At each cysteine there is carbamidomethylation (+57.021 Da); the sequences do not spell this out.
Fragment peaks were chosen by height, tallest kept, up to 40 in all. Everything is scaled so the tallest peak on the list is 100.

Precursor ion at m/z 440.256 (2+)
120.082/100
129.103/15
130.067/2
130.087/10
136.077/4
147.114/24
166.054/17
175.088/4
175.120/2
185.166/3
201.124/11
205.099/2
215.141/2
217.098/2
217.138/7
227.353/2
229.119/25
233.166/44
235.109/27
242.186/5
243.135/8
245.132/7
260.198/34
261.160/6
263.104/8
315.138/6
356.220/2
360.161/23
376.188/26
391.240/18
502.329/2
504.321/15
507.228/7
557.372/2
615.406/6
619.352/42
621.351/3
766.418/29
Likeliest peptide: LFDIMLK (confidence 0.99)
Chemical formula: C42H70N8O10S
Calculated mass: 878.4936 Da
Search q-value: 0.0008
Neutral mass: 878.497 Da
Peak annotations: 120.082 imm. F, 129.103 y1-H2O, 130.087 y1-NH3, 147.114 y1, 201.124 internal DI-CO, 217.138 internal IM-CO, 229.119 internal DI, 233.166 a2, 235.109 internal FD-CO, 242.186 y2-H2O, 245.132 internal IM, 260.198 y2, 261.160 b2, 263.104 internal FD, 360.161 internal DIM, 376.188 b3, 391.240 y3, 504.321 y4, 507.228 internal FDIM, 619.352 y5, 766.418 y6

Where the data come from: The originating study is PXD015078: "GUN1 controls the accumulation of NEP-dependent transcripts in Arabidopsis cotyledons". The analysed material came from Arabidopsis thaliana. Soluble protein extracts from 6-day-old seedlings grown on plates with or without the plastid translation inhibitor lincomycin were analysed by DDA proteomics to find chloroplast transit peptide fragments. Wild type and gun1 mutants were compared; the runs here are wild type (Col-0) only. The sample: strain: Col-0; genotype: wild type; material: seedlings (cotyledons); treatment: lincomycin; time: 6 days after sowing; extract: soluble protein fraction. The protein sample was treated with trypsin for digestion. The instrument used was Q Exactive.